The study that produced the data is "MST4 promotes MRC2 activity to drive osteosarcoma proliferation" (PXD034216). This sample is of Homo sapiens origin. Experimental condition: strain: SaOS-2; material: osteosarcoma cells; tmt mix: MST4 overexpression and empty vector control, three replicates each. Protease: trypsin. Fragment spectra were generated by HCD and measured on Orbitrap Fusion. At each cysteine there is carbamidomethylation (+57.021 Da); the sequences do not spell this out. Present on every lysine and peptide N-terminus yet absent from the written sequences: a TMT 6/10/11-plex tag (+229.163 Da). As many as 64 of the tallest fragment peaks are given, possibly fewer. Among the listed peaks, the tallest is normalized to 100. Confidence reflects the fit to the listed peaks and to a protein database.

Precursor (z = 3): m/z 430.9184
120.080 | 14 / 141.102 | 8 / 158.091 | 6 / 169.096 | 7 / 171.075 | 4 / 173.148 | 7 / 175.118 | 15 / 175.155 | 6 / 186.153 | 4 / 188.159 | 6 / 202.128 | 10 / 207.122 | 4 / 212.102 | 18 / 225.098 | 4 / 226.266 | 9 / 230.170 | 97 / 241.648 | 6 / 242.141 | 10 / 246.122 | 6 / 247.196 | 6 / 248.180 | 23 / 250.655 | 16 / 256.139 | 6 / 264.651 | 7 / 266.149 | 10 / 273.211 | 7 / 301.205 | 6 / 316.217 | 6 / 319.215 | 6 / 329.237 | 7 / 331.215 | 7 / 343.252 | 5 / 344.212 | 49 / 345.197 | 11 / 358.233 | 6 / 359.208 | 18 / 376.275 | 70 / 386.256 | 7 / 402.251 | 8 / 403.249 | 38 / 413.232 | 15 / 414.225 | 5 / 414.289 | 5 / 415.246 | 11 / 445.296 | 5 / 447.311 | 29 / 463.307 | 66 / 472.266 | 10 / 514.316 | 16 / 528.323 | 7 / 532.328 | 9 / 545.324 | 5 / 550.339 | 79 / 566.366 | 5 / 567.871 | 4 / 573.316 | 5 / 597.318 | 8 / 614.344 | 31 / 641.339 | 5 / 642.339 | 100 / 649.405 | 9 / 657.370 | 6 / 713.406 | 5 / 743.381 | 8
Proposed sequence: NSPNVSSK
Match confidence: 98%
Elemental formula: C49[13C]8H97N13[15N]2O18
Theoretical neutral mass: 1289.7345 Da
Mass error: -0.9 ppm
Bonds covered: 5 of 7
Protein: MTOR-associated protein MEAK7 (MEAK7, Q6P9B6)
Position in protein: 36-43
Organism: Homo sapiens
Neutral mass: 1289.733 Da
Ion assignments: 212.102 = internal PN, 230.170 = tag ion, 316.217 = a(1), 344.212 = b(1), 376.275 = y(1), 403.249 = a(2), 413.232 = b(2)-18, 445.296 = y(2)-18, 463.307 = y(2), 532.328 = y(3)-18, 550.339 = y(3), 614.344 = a(4), 642.339 = b(4), 649.405 = y(4)